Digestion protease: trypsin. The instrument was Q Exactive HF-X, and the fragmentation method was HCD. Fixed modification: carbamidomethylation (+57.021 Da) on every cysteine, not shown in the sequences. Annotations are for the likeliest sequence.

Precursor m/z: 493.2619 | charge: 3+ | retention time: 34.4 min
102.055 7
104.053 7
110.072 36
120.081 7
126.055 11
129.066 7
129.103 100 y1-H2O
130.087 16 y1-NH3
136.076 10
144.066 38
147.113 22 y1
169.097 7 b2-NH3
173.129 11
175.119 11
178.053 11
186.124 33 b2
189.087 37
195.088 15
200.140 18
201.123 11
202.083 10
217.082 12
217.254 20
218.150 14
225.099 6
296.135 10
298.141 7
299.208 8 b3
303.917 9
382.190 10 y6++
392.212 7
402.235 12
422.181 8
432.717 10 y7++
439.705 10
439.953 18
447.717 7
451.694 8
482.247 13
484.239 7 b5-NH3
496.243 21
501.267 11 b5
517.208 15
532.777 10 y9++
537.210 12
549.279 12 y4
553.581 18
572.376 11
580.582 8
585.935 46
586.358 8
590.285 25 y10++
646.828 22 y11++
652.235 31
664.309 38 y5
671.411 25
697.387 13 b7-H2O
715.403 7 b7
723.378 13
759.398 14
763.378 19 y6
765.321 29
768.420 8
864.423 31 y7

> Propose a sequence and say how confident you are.
GKIN[Deamidated]SITVDNCKK (98%)

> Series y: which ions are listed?
y1, y4, y5, y6, y7, y9, y10 and y11.

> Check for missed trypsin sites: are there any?
2, after K2 and K12.

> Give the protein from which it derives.
Adenylyl cyclase-associated protein 1 (Cap1, P40124), residues 364 to 376.